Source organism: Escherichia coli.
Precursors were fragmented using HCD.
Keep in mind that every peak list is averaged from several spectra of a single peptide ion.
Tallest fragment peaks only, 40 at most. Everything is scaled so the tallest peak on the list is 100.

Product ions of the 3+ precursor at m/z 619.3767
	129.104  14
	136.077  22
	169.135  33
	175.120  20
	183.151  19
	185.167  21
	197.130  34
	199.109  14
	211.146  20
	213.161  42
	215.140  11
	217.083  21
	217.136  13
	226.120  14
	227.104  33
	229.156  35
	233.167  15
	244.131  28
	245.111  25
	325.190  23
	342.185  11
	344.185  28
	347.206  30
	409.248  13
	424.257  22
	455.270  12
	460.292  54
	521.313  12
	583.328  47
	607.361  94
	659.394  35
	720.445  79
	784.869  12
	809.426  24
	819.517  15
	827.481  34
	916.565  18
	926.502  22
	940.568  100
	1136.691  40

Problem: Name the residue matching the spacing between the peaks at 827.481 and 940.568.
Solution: The two peaks differ by 113.087; this matches leucine or isoleucine (L/I), residue mass 113.084.

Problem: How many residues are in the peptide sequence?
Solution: Residues: 17.

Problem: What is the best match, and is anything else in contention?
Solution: Q[Gln->pyro-Glu]LLALHPALPVLFLTAR (99%)

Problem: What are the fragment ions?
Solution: 175.120 = y1, 183.151 = int(LP-CO), 185.167 = int(VL-CO), 197.130 = a2, 211.146 = int(LP), 213.161 = int(VL), 215.140 = int(LT), 347.206 = y3, 409.248 = b4, 460.292 = y4, 607.361 = y5, 659.394 = b6, 720.445 = y6, 819.517 = y7, 827.481 = b8, 916.565 = y8, 940.568 = b9, 1136.691 = b11

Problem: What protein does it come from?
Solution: Transcriptional regulatory protein CreB (creB, P08368), residues 68 to 84.

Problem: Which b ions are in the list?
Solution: b4, b6, b8, b9 and b11.

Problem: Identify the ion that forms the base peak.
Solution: At m/z 940.568 the ion is b9, which denotes the first 9 residues (QLLALHPAL), charge 1+.

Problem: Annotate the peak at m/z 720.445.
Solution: m/z 720.445 represents y6, namely the last 6 residues (LFLTAR), charge 1+.